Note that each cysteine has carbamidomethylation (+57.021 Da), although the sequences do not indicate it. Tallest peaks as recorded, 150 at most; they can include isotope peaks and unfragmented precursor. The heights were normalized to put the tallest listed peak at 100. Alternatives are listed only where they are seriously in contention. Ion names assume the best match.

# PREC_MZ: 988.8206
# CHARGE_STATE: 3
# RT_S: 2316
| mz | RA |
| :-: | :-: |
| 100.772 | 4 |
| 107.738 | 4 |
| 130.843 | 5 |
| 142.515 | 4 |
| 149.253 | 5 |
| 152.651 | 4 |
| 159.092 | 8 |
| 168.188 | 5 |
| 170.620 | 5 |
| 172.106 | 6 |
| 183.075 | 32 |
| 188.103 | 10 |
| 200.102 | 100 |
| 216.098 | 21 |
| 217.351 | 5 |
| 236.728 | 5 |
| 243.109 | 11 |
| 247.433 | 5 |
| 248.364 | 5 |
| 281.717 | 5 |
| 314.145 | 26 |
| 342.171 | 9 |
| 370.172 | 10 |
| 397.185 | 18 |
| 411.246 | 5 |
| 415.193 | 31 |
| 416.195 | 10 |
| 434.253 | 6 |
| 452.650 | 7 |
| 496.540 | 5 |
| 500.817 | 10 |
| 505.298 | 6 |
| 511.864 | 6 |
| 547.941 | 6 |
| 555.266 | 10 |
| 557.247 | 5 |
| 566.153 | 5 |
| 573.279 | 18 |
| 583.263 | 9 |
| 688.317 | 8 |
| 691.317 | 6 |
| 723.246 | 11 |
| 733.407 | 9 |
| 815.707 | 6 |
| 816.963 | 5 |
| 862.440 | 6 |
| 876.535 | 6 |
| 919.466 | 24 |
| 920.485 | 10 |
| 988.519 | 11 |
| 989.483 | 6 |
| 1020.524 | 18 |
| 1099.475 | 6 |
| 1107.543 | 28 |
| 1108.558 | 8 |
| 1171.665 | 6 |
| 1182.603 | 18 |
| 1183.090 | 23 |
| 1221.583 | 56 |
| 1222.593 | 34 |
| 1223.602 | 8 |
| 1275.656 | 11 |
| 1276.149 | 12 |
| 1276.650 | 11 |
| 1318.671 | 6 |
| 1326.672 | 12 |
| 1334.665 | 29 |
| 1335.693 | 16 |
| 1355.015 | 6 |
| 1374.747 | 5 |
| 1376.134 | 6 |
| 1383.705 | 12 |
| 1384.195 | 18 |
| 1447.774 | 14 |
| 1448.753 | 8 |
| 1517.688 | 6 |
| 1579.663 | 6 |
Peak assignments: y3 434.253; y4 505.298; y6 733.407; y7 862.440; y8 919.466; y9 1020.524; y10 1107.543; y11 1221.583; y12 1334.665; y13 1447.774; y22++ 1182.603; y23++ 1275.656; b2 200.102; b3 314.145; b4 415.193; b14 1517.688; b2-NH3 183.075; b4-H2O 397.185; b5-H2O 583.263; a2 172.106; int NT-CO 188.103; int NT 216.098; int QN 243.109; imm W 159.092; b4 M+1 416.195; y11 M+1 1222.593; y11 M+2 1223.602; y23++ M+1 1276.149; y23++ M+2 1276.650
First choice: AQNTWGCGNSLRTALINSTGEEVAMRK
Conf.: secure, 99%
Modifications: only the fixed ones; Elemental formula: C122H202N40O42S2; Theoretical neutral mass: 2963.4342 Da; Precursor error: +2.0 ppm; Explained intensity: 61%; Bond coverage: 14 of 26; From protein: Prelamin-A/C (LMNA, P02545); Protein positions: 516-542; Order not shown by the fragments: A1-Q2, G6-A14, E22-V23, M25-K27

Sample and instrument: The sample comes from Homo sapiens. Enzymatic digestion was performed using trypsin. Acquired with HCD fragmentation.